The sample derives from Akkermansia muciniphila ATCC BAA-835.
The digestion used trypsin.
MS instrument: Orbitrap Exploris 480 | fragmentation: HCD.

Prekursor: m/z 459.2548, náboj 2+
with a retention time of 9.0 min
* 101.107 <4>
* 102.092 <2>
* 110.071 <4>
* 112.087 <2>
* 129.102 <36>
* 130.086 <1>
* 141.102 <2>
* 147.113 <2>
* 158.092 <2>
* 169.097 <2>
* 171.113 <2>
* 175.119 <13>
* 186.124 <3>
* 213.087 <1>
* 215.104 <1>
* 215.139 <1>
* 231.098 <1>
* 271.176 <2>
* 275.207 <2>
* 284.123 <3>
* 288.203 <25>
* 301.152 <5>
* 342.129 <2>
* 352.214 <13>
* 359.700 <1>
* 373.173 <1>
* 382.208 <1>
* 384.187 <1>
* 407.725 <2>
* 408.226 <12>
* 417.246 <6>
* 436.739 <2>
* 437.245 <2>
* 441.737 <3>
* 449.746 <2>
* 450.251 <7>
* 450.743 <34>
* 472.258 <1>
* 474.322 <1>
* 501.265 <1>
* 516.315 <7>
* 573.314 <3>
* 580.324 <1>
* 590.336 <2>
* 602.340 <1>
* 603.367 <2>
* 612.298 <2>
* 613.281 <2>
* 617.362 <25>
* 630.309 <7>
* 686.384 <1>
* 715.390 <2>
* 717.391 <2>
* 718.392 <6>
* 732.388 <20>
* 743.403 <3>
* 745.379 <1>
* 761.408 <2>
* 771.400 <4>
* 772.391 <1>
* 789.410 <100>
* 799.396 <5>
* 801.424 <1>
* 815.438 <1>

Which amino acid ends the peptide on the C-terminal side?
Arginine, symbol R.

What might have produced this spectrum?
KGDTVEIR
Est. probability: 0.99
Other contenders: -

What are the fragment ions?
a1 (101.107), R-NH3 immonium (112.087), y1-NH3 (158.092), b2-NH3 (169.097), y1 (175.119), b2 (186.124), y2-NH3 (271.176), b3-NH3 (284.123), y2 (288.203), b3 (301.152), GDTV internal (373.173), b4-H2O (384.187), y3 (417.246), parent-H2O++ (450.251), parent-NH3++ (450.743), b5 (501.265), y4 (516.315), b6-H2O (612.298), b6-NH3 (613.281), y5 (617.362), b6 (630.309), y6 (732.388), y7-H2O (771.400), y7 (789.410)

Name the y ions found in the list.
y1, y2, y3, y4, y5, y6 and y7.

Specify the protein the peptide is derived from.
Pyruvate kinase (Amuc_0431, B2UNF7), residues 91 to 98.

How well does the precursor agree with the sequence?
The calculated value is m/z 459.2562, and the resulting error is -3.0 ppm.

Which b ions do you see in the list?
b2, b3, b5 and b6.